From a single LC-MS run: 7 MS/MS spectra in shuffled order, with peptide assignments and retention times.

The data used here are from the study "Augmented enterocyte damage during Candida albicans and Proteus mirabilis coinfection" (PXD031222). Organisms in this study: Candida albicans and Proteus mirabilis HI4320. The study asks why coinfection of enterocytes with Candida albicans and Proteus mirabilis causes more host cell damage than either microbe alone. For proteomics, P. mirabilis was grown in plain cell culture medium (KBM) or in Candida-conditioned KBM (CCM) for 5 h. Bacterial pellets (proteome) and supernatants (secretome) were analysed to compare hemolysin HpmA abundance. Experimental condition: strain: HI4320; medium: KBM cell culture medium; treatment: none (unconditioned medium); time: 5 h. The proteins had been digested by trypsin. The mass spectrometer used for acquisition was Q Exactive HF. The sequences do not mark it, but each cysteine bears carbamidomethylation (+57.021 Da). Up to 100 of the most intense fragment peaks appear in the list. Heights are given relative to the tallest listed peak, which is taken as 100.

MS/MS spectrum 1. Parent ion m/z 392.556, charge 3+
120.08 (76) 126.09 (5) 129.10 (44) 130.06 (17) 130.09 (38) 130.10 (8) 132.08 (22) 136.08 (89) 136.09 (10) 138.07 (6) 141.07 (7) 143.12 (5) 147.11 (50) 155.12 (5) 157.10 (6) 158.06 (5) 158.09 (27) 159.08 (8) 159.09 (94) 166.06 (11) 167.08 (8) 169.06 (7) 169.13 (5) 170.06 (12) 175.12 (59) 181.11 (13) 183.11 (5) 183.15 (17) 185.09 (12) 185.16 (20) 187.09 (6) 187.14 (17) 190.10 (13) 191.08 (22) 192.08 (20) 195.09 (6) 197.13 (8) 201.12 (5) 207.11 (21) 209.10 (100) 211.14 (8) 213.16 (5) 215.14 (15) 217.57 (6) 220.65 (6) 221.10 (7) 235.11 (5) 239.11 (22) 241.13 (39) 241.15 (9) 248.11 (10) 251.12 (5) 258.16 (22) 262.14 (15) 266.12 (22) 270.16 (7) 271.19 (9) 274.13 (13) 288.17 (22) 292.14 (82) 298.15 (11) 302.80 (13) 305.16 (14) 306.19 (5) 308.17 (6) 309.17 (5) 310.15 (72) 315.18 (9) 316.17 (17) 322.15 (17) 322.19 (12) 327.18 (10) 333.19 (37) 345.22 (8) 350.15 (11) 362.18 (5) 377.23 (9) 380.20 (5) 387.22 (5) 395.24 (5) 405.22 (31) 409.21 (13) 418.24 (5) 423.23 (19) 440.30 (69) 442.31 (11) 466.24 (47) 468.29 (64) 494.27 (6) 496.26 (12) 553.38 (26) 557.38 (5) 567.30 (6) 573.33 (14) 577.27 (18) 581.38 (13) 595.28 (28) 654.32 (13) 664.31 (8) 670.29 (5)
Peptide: TRPLLEGSFR [99%]
Peak identities: 120.08 is imm(F) | 158.09 is y_1-NH3 | 175.12 is y_1 | 241.13 is b_2-NH3 | 258.16 is b_2 | 305.16 is y_2-NH3 | 322.19 is y_2 | 440.30 is a_4 | 466.24 is y_4 | 468.29 is b_4 | 553.38 is a_5 | 577.27 is y_5-H2O | 581.38 is b_5 | 595.28 is y_5
RT (min): 36.0

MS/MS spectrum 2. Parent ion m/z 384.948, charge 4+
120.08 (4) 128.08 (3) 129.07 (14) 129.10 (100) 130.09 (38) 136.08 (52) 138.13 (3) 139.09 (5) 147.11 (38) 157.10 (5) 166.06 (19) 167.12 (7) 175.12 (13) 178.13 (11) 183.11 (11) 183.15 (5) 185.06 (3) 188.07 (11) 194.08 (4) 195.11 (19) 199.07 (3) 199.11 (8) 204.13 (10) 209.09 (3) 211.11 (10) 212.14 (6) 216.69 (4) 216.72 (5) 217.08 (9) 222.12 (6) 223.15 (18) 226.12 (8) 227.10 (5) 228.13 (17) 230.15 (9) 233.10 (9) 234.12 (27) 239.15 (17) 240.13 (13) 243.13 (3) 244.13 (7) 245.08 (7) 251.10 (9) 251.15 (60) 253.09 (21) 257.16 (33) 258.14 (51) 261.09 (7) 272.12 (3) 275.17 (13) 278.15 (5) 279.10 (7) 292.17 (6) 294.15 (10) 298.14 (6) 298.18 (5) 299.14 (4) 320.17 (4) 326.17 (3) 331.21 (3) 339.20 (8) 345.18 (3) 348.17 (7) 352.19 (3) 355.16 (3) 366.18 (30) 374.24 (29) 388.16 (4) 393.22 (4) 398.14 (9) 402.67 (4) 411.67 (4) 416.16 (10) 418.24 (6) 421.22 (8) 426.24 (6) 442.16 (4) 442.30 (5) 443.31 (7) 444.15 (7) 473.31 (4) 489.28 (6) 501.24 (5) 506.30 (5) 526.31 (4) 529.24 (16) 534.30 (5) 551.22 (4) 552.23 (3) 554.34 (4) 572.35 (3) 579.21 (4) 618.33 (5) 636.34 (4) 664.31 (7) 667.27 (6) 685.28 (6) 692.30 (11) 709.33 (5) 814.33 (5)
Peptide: LHDYYKDEVVQK [99%]
Peak identities: 129.10 is y_1-H2O | 130.09 is y_1-NH3 | 136.08 is imm(Y) | 147.11 is y_1 | 223.15 is a_2 | 251.15 is b_2 | 257.16 is y_2-H2O | 258.14 is y_2-NH3 | 275.17 is y_2 | 348.17 is b_3-H2O | 366.18 is b_3 | 374.24 is y_3 | 416.16 is int HDY | 442.16 is int DYY | 473.31 is y_4 | 501.24 is a_4 | 529.24 is b_4 | 664.31 is a_5 | 692.30 is b_5
RT (min): 23.2

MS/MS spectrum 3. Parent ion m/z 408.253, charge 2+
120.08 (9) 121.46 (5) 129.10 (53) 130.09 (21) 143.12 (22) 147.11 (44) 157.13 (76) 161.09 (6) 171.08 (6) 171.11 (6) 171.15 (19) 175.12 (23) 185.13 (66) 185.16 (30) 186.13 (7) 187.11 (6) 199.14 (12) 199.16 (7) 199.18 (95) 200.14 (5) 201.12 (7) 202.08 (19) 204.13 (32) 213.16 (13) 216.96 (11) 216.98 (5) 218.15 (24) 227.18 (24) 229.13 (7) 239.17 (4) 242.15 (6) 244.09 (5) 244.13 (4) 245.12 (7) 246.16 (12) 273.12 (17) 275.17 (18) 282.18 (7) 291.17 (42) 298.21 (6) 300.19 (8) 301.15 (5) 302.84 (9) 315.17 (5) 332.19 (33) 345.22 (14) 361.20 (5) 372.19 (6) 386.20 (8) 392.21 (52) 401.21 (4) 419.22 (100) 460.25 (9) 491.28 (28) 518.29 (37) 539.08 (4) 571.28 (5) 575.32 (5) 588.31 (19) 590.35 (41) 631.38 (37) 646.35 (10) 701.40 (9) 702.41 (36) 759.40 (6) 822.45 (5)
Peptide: IALVSGGAK [99%]
Peak identities: 129.10 is y_1-H2O | 130.09 is y_1-NH3 | 147.11 is y_1 | 157.13 is a_2 | 185.13 is b_2 | 185.16 is int LV-CO | 187.11 is int VS | 200.14 is y_2-H2O | 201.12 is y_2-NH3 | 202.08 is int SGG | 213.16 is int LV | 218.15 is y_2 | 244.13 is int VSG | 273.12 is int SGGA | 275.17 is y_3 | 282.18 is int LVS-H2O | 298.21 is b_3 | 300.19 is int LVS | 301.15 is int VSGG | 315.17 is y_4-NH3 | 332.19 is y_4 | 401.21 is y_5-H2O | 419.22 is y_5 | 518.29 is y_6 | 631.38 is y_7 | 702.41 is y_8
Likely co-fragmented peptide: IIVVTSGK, charge 2, m/z 408.76; its peaks: 204.13 is y_2 | 227.18 is b_2 | 291.17 is y_3 | 392.21 is y_4 | 491.28 is y_5 | 590.35 is y_6
RT (min): 25.0

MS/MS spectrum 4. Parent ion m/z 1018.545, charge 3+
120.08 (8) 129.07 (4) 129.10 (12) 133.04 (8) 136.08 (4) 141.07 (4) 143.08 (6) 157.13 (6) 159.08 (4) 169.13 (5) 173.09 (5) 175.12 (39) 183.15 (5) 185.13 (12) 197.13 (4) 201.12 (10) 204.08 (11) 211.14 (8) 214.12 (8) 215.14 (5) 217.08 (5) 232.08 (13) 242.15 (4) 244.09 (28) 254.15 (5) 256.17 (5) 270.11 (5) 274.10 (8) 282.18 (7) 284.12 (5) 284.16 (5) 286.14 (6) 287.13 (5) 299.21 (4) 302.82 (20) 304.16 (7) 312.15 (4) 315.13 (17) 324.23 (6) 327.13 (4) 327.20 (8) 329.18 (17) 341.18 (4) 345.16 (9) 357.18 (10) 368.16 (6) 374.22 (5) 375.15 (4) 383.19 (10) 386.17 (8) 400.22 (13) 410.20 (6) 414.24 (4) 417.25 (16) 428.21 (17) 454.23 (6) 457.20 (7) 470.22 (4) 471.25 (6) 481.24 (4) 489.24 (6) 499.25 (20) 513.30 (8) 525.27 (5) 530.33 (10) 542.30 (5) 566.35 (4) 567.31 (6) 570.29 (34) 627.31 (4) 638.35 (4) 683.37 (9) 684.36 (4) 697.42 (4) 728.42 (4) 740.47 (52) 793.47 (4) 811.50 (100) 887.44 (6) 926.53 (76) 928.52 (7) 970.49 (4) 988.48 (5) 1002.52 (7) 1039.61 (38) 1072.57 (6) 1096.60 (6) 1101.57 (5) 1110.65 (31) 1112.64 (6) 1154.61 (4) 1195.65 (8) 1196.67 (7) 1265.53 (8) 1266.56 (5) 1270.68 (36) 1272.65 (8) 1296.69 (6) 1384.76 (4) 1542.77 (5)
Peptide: AGDIAAAIGLKDVTTGDTLCAIDAPIILER [99%]
Peak identities: 129.07 is b_2 | 133.04 is imm(C(cam)) | 141.07 is int TG-H2O | 143.08 is int AA | 157.13 is int IA-CO | 159.08 is int TG | 175.12 is y_1 | 183.15 is int PI-CO | 185.13 is int IA | 197.13 is int TL-H2O | 201.12 is int VT | 204.08 is int CA-CO | 211.14 is int PI | 214.12 is int AAA | 215.14 is int TL | 217.08 is int DT | 232.08 is int CA | 242.15 is int AIG | 244.09 is b_3 | 256.17 is int IAA | 274.10 is int TGD | 282.18 is int API | 284.12 is int DAP | 286.14 is int GDI | 287.13 is y_2-NH3 | 299.21 is int GLK | 304.16 is y_2 | 324.23 is int PII | 327.20 is int IAAA | 329.18 is a_4 | 345.16 is int LCA | 357.18 is b_4 | 375.15 is int TTGD | 400.22 is y_3-NH3 | 410.20 is b_5-H2O | 414.24 is int GLKD | 417.25 is y_3 | 428.21 is b_5 | 471.25 is a_6 | 481.24 is b_6-H2O | 499.25 is b_6 | 513.30 is y_4-NH3 | 530.33 is y_4 | 542.30 is a_7 | 566.35 is int PIILE | 570.29 is b_7 | 683.37 is b_8 | 740.47 is y_6 | 811.50 is y_7 | 926.53 is y_8 | 1039.61 is y_9 | 1096.60 is b_12 | 1110.65 is y_10 | 1270.68 is y_11
RT (min): 162.4

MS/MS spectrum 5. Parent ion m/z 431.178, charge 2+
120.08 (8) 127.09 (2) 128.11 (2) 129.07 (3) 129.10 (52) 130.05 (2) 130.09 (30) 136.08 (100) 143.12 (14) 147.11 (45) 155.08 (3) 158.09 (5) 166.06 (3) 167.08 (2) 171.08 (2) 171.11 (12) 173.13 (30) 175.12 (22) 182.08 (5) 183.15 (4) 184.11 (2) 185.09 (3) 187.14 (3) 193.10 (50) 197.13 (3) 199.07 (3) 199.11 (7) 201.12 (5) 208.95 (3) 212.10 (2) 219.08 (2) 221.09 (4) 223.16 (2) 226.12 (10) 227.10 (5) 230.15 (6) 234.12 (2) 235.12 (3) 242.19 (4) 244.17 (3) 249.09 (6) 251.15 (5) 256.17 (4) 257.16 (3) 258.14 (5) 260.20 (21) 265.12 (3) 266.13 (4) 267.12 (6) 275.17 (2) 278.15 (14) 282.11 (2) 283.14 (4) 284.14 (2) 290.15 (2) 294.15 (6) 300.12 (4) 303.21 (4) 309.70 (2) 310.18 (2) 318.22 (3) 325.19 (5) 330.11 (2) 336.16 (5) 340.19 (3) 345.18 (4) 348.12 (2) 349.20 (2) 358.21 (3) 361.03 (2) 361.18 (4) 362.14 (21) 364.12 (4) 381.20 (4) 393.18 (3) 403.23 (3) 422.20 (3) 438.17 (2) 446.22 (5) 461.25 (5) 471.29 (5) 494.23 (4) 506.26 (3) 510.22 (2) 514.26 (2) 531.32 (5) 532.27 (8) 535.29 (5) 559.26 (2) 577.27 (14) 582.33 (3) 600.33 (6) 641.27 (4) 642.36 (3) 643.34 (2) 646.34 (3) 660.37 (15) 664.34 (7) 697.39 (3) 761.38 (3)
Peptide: GYM[+15.9949]TDMK [98%]
Peak identities: 129.10 is y_1-H2O | 130.09 is y_1-NH3 | 136.08 is imm(Y) | 147.11 is y_1 | 193.10 is a_2 | 221.09 is b_2 | 278.15 is y_2 | 330.11 is int TDM-H2O | 348.12 is int TDM | 364.12 is int M[+15.9949]TD | 393.18 is y_3 | 494.23 is y_4 | 577.27 is y_5-CH4SO | 641.27 is y_5
RT (min): 18.7

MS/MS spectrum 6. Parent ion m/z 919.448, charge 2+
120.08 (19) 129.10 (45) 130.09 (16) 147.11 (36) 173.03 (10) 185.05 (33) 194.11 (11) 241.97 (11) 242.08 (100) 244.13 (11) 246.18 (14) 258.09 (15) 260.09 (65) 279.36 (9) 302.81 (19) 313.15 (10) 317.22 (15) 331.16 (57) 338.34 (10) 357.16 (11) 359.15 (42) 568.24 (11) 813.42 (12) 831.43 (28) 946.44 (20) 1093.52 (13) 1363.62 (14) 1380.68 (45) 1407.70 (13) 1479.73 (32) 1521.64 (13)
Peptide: DSGVVSSLFDERNDAVK [99%]
Peak identities: 120.08 is imm(F) | 129.10 is y_1-H2O | 130.09 is y_1-NH3 | 147.11 is y_1 | 185.05 is b_2-H2O | 242.08 is b_3-H2O | 244.13 is int SGV | 246.18 is y_2 | 260.09 is b_3 | 317.22 is y_3 | 331.16 is a_4 | 359.15 is b_4 | 813.42 is y_7-H2O | 831.43 is y_7 | 946.44 is y_8 | 1093.52 is y_9 | 1380.68 is y_12 | 1479.73 is y_13
RT (min): 87.7

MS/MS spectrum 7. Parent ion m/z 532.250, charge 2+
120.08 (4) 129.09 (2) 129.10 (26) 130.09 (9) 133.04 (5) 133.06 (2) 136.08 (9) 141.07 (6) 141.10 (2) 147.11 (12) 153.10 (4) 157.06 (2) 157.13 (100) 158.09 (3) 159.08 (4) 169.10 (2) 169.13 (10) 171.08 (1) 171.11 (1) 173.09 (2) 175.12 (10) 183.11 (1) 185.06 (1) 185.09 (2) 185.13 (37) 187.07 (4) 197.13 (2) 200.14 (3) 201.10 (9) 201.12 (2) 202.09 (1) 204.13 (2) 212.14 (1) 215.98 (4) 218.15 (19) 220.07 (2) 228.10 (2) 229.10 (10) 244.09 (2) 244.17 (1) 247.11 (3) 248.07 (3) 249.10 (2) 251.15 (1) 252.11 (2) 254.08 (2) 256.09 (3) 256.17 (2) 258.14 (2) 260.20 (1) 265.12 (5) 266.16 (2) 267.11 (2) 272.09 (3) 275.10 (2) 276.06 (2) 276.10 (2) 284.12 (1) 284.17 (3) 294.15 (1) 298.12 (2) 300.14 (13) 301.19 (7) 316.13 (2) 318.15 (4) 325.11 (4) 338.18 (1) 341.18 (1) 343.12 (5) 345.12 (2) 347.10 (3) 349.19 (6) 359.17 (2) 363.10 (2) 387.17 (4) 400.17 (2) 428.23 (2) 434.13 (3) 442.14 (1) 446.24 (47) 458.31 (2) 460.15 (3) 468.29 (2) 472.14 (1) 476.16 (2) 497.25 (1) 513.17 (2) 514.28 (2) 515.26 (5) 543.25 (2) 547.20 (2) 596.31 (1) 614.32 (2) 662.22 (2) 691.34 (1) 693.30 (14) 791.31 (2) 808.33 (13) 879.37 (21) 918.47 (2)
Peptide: ALADCSPMAK [99%]
Peak identities: 129.10 is y_1-H2O | 130.09 is y_1-NH3 | 133.04 is imm(C(cam)) | 147.11 is y_1 | 157.13 is a_2 | 159.08 is int AD-CO | 185.09 is int SP | 185.13 is b_2 | 187.07 is int AD | 200.14 is y_2-H2O | 201.10 is int PM-CO | 201.12 is y_2-NH3 | 218.15 is y_2 | 220.07 is int CS-CO | 229.10 is int PM | 248.07 is int CS | 256.17 is b_3 | 276.06 is int DC | 298.12 is int SPM-H2O | 300.14 is int PMA | 316.13 is int SPM | 345.12 is int CSP | 347.10 is int ADC | 349.19 is y_3 | 363.10 is int DCS | 387.17 is int SPMA | 428.23 is y_4-H2O | 434.13 is int ADCS | 446.24 is y_4 | 460.15 is int DCSP | 476.16 is int CSPM | 515.26 is y_5-H2O | 693.30 is y_6 | 791.31 is y_7-NH3 | 808.33 is y_7 | 879.37 is y_8
RT (min): 24.2